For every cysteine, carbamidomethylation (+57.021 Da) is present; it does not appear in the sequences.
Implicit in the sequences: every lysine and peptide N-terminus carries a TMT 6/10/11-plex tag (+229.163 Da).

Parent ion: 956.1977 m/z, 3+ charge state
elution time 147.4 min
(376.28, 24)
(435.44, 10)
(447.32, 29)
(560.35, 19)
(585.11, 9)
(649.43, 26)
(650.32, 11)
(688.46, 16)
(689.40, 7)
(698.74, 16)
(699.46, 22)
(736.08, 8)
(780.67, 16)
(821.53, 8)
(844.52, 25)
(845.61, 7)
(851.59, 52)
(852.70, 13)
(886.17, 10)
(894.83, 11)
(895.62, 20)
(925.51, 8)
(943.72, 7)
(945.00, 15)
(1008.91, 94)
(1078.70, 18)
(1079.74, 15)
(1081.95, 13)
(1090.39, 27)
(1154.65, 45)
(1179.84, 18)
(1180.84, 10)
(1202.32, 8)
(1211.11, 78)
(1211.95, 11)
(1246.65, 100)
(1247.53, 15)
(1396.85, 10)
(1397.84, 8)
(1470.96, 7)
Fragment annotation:
m/z 1246.65: b19 2+
m/z 1008.91: b15 2+
m/z 1211.11: b18 2+
m/z 851.59: y5
m/z 447.32: y2
m/z 1090.39: b16 2+
m/z 649.43: b9 2+
m/z 844.52: b12 2+
m/z 376.28: y1
m/z 560.35: y3
m/z 1179.84: y8
m/z 1078.70: y7
m/z 780.67: b11 2+
m/z 688.46: y4
m/z 698.74: b10 2+
m/z 1079.74: y7 isotope
m/z 852.70: y5 isotope
m/z 894.83: b13 2+
m/z 1180.84: y8 isotope
m/z 886.17: b13-H2O 2+
m/z 1396.85: b10
m/z 435.44: b5 2+
m/z 585.11: b8 2+
m/z 1397.84: b10 isotope
m/z 736.08: y10 2+
m/z 689.40: y4 isotope
m/z 1470.96: y10
Call: EHIFLLADEVYQTNIYQLAK - 0.99
Mods: only the fixed ones
Error: +1.1 ppm
Share of listed intensity explained: 78%
Source protein: Alanine transaminase (PAPYR_3344, A0ABQ8UMD4)
Residues: 251-270
Neutral mass: 2865.571 Da
Order not shown by the fragments: E1-L5, L6-D8, N14-I15

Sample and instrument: The sample comes from Paratrimastix pyriformis. Conditions of this sample: material: cells; tmt channels: differential centrifugation subcellular fractions (LOPIT). Enzyme used for proteolysis: trypsin. MS2 spectra: CID, acquired on Orbitrap Fusion. Fragment tolerance: 0.5 m/z.